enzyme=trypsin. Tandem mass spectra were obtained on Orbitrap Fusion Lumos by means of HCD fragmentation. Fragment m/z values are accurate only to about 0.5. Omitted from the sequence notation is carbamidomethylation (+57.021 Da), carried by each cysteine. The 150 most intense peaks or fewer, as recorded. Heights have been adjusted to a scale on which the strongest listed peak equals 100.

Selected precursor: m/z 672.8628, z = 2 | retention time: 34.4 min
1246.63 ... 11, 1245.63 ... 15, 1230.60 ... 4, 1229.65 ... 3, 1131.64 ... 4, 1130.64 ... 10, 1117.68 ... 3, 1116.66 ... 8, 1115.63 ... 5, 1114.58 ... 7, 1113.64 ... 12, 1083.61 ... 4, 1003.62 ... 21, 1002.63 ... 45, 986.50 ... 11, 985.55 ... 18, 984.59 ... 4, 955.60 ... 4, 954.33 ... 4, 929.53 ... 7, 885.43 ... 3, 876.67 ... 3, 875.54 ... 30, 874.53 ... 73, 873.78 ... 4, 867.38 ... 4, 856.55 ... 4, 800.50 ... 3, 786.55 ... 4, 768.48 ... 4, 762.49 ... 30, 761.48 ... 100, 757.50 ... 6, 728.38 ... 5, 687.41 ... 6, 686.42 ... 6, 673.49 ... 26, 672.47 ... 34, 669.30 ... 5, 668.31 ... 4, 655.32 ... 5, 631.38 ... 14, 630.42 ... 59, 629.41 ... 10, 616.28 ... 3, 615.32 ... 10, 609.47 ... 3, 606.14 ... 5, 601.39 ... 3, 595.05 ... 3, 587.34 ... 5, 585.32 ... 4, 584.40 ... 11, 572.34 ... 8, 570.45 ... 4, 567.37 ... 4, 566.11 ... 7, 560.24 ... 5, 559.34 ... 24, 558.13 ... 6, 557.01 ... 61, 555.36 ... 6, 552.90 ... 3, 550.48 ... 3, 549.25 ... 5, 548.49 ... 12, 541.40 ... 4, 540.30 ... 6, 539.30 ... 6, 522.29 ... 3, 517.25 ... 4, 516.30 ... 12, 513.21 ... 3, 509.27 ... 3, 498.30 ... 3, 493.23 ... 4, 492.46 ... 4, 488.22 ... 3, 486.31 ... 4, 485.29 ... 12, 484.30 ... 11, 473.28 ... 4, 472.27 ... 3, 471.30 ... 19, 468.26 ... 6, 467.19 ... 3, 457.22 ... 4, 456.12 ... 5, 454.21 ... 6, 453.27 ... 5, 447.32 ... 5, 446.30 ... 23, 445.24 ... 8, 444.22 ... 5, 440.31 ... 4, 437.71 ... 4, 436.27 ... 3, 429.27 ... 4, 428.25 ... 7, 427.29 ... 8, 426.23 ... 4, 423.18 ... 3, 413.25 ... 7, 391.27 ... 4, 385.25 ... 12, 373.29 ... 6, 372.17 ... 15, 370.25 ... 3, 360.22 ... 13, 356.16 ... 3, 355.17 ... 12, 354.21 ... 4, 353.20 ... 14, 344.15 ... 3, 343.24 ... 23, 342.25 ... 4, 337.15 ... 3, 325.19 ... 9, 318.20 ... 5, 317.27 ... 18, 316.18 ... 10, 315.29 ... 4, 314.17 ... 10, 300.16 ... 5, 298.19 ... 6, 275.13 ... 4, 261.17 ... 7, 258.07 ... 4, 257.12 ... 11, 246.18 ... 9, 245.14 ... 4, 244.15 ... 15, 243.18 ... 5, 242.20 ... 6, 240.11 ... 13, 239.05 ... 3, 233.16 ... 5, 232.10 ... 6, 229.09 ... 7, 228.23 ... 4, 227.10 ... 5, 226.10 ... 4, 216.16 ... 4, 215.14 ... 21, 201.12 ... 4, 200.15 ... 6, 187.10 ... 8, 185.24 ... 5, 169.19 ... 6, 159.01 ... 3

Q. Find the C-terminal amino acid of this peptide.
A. K, lysine.

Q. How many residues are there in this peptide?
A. Residues: 12.

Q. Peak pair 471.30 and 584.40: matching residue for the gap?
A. Subtraction gives 113.10, which matches the residue mass of leucine or isoleucine (L/I) (113.08).

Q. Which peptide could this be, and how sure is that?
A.
#1 VDQQLMALEAVK, 99%

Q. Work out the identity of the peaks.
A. [(246.18, "y_2"), (317.27, "y_3"), (446.30, "y_4"), (559.34, "y_5"), (630.42, "y_6"), (761.48, "y_7"), (874.53, "y_8"), (1002.63, "y_9"), (1130.64, "y_10"), (1245.63, "y_11"), (215.14, "b_2"), (343.24, "b_3"), (471.30, "b_4"), (584.40, "b_5"), (856.55, "y_8-H2O"), (984.59, "y_9-H2O"), (985.55, "y_9-NH3"), (1113.64, "y_10-NH3"), (557.01, "y_10-H2O++"), (325.19, "b_3-H2O"), (453.27, "b_4-H2O"), (454.21, "b_4-NH3"), (567.37, "b_5-NH3"), (768.48, "b_7-H2O"), (187.10, "a_2"), (447.32, "y_4 M+1"), (472.27, "b_4 M+1"), (560.24, "y_5 M+1"), (585.32, "b_5 M+1"), (631.38, "y_6 M+1"), (762.49, "y_7 M+1"), (875.54, "y_8 M+1"), (986.50, "y_9-NH3 M+1"), (1003.62, "y_9 M+1"), (1114.58, "y_10-NH3 M+1"), (1131.64, "y_10 M+1"), (1246.63, "y_11 M+1")]

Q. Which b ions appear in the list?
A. b2, b3, b4 and b5.